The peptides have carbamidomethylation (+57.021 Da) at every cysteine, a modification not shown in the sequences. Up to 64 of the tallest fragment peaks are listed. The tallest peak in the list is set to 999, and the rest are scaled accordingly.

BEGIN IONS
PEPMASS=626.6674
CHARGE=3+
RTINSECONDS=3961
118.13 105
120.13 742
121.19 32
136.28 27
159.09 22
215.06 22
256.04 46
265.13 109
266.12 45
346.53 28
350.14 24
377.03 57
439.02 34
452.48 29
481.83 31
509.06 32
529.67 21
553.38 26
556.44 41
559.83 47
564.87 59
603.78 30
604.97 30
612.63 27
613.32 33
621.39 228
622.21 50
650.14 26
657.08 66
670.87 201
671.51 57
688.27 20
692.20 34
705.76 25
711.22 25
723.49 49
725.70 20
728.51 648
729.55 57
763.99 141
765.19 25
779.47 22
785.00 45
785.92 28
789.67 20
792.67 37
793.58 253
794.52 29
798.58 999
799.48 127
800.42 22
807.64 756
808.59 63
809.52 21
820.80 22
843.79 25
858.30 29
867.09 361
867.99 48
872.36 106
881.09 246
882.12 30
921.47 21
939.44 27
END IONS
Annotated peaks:
  118.13 y1
  265.13 y2
  564.87 b10^2+
  621.39 b11^2+
  670.87 b12^2+
  728.51 b13^2+
  763.99 b14^2+
  807.64 b15^2+
  881.09 b16^2+
  798.58 b15-H2O^2+
  872.36 b16-H2O^2+ or b16-NH3^2+
  120.13 Imm-F
Call: SFRGGRLEPQLVDASFV (confident, 99%)
Error: +0.4 ppm; Share of listed intensity explained: 65%; Cleavages seen: 7 of 16; Organism: Methylorubrum extorquens

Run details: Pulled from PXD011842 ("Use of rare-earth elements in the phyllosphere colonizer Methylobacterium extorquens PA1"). Sample species: Methylorubrum extorquens PA1. The sample: strain: PA1; material: bacterial cells. Protease for the digest: trypsin. Note that the data were acquired on Orbitrap Fusion with HCD fragmentation. MS2 resolution: low (0.5 m/z tolerance).